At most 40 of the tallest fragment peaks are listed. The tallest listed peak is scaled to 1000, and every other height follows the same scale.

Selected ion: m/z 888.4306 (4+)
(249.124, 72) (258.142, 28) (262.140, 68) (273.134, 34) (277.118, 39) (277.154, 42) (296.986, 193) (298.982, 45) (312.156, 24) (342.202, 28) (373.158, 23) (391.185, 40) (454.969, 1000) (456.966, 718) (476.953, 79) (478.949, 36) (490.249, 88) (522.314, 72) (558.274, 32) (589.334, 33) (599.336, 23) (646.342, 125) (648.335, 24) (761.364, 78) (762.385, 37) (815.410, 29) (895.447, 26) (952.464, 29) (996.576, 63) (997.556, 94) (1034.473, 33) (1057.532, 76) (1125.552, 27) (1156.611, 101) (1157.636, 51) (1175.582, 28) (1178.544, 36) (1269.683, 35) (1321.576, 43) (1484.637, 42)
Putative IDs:
1. LDISEIKEEVLQSTTGVSHYATDSWDGVVEDK [fairly confident, 90%]
PTMs: none
Chemical formula: C154H240N38O58
Calculated mass: 3549.6999 Da
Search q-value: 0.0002
From protein: Versican core protein (VCAN, P13611)
Protein positions: 450-481
Organism: Homo sapiens
Neutral mass: 3549.693 Da
Order not shown by the fragments: L1-I3, S4-E5, I6-E9, Q12-H19, A21-D23, S24-W25, G27-V28, D31-K32
Fragment matches: 646.342 y6; 1156.611 b10; 490.249 y4; 761.364 y7; 1057.532 b9; 262.140 y2; 1321.576 y12; 1484.637 y13; 391.185 y3; 1269.683 b11; 1034.473 y9; 558.274 b5; 258.142 TGV internal; 342.202 b3

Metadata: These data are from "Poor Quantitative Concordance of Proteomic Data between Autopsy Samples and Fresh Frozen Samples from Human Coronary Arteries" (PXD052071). The sample is from Homo sapiens. Sample conditions: material: left anterior descending coronary artery, distal segment. The protein sample was treated with trypsin for digestion. Instrument and fragmentation method: Q Exactive HF, HCD.